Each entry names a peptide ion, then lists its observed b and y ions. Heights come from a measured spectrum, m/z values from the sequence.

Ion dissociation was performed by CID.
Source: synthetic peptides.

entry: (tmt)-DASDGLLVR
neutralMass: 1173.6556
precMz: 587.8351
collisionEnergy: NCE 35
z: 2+
ProductMz  rel. int.  assignment
175.119  5  y1
274.187  1  y2
345.197  12  b1
387.271  2  y3
416.234  4  b2
500.355  1  y4
503.266  3  b3
557.377  100  y5
618.293  91  b4
672.404  2  y6
675.315  7  b5
759.436  4  y7
788.399  22  b6
830.473  14  y8
901.483  22  b7
1000.551  13  b8

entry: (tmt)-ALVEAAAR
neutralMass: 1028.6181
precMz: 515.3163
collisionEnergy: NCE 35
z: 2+
ProductMz  rel. int.  assignment
175.119  25  y1
246.156  2  y2
301.207  22  b1
317.193  2  y3
388.230  83  y4
414.291  42  b2
616.341  19  y6
642.402  100  b4
713.440  35  b5
729.425  34  y7
784.477  51  b6
855.514  35  b7

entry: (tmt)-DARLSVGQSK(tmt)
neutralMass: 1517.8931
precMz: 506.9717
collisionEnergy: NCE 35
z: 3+
ProductMz  rel. int.  assignment
286.671  9  b3++
345.197  28  b1
374.232  1  y5++
376.276  11  y1
386.729  4  b5++
416.234  3  b2
436.264  3  b6++
463.308  22  y2
464.774  8  b7++
474.290  1  y7++
528.804  6  b8++
572.335  6  b3
587.859  100  y9++
591.366  8  y3
648.388  24  y4
747.456  4  y5
834.488  2  y6
947.572  2  y7

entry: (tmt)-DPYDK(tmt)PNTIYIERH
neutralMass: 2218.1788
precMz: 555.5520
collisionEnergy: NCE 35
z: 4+
ProductMz  rel. int.  assignment
277.656  3  y4++
312.178  4  y2
345.197  7  b1
359.188  12  y5++
381.537  2  y9+++
415.730  4  y6++
441.220  13  y3
442.250  6  b2
466.253  2  y7++
500.623  6  y10+++
523.275  2  y8++
538.965  6  y11+++
539.303  100  b5++
571.801  7  y9++
587.829  2  b6++
605.313  2  b3
625.670  16  y13+++
644.851  15  b7++
688.710  40  b13+++
695.374  66  b8++
717.368  90  y5
720.340  9  b4
751.916  48  b9++
807.944  1  y11++
830.452  4  y6
833.448  12  b10++
931.500  1  y7
954.511  4  b12++

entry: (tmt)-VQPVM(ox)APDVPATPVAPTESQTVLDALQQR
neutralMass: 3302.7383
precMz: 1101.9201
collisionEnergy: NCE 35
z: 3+
ProductMz  rel. int.  assignment
329.239  2  b1
431.236  10  y3
457.297  3  b2
544.320  6  y4
615.357  13  y5
653.418  4  b4
694.362  2  y12++
730.384  24  y6
744.886  2  y13++
793.413  20  y14++
800.454  8  b5
828.931  38  y15++
843.468  24  y7
871.491  20  b6
926.992  61  y17++
942.537  10  y8
968.544  3  b7
977.516  25  y18++
1013.034  3  y19++
1043.584  11  y9
1061.561  86  y20++
1083.571  16  b8
1111.095  1  y21++
1168.608  1  y22++
1182.639  100  b9
1217.135  11  y23++
1252.653  4  y24++
1258.675  8  y11
1279.692  2  b10
1326.171  2  y25++
1350.729  12  b11
1375.705  2  y26++
1387.718  2  y12
1424.231  2  y27++
1451.777  42  b12
1488.261  3  y28++
1548.829  1  b13
1585.818  33  y14
1647.898  11  b14
1656.855  9  y15
1718.935  17  b15
1755.924  1  y16
1852.976  10  y17
1954.024  1  y18

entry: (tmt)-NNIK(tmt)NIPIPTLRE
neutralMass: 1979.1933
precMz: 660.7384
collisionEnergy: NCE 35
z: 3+
ProductMz  rel. int.  assignment
344.213  2  b1
417.246  1  y3
458.256  5  b2
464.803  11  b4++
469.787  1  y8++
521.824  51  b5++
571.340  5  b3
578.366  100  b6++
615.346  15  y5
626.893  8  b7++
683.435  30  b8++
705.438  5  y10++
728.430  2  y6
761.980  4  y11++
782.485  5  b10++
819.001  7  y12++
825.483  70  y7
839.027  4  b11++
928.598  1  b4
938.567  3  y8
1042.641  1  b5
1052.610  4  y9
1155.725  1  b6

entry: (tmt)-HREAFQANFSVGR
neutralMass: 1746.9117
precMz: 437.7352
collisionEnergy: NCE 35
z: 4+
ProductMz  rel. int.  assignment
166.108  4  y3++
175.119  2  y1
209.624  5  y4++
232.140  27  y2
262.169  1  b2++
283.158  12  y5++
331.209  58  y3
333.517  14  b6+++
340.180  9  y6++
357.196  15  b7+++
367.229  1  b1
375.698  4  y7++
395.211  93  b8+++
418.241  59  y4
444.233  74  b9+++
473.244  50  b10+++
499.772  22  b6++
506.267  4  b11+++
523.330  1  b2
525.274  2  b12+++
535.291  37  b7++
548.780  2  y10++
565.309  29  y5
592.312  100  b8++
665.846  29  b9++
679.352  5  y6
709.362  7  b10++